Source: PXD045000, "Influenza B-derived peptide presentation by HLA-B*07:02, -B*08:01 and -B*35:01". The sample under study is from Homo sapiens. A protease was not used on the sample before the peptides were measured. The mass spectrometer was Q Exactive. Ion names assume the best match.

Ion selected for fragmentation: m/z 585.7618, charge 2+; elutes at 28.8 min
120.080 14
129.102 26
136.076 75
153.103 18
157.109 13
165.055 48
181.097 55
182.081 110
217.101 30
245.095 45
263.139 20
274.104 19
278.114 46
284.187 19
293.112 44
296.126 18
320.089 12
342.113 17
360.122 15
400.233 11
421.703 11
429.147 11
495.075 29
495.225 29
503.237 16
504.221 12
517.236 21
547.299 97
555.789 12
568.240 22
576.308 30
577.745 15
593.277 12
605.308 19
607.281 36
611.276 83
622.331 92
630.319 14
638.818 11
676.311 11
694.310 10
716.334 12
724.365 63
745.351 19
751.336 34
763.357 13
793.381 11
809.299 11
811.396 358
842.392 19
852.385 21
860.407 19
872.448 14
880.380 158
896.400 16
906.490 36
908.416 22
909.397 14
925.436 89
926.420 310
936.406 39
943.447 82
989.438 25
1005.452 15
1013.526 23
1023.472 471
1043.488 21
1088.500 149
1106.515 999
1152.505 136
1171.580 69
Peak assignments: y1 +Y 182.081 | y5 611.276 | y6 +L 724.365 | y7 +S 811.396 | y8 +D 926.420 | y9 +P 1023.472 | b2 +M(+15.99)P 245.095 | b3 +D 360.122 | b6 +SLR 716.334 | b8 +SG 860.407 | b9 +E 989.438 | b9 2+ 495.225 | y2-H2O 293.112 | y5-H2O 593.277 | y7-H2O 793.381 | y8-H2O 908.416 | y8-NH3 909.397 | y9-H2O 1005.452 | y9-H2O 2+ 503.237 | b2-CH4SO 181.097 | b3-CH4SO 296.126 | b3-H2O 342.113 | b4-H2O 429.147 | b8-H2O 842.392 | b9-CH4SO 925.436 | a2 217.101 | int. SGE 274.104 | immonium Y 136.076
Top candidate: M(+15.99)PDSLRSGEY
Confidence: secure
Lower-ranked matches: none close
Molecular formula: C48H75N13O19S | Precursor mass error: +5.8 ppm | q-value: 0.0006 | Observed mass: 1169.509 Da | Order taken from the database: S7-G8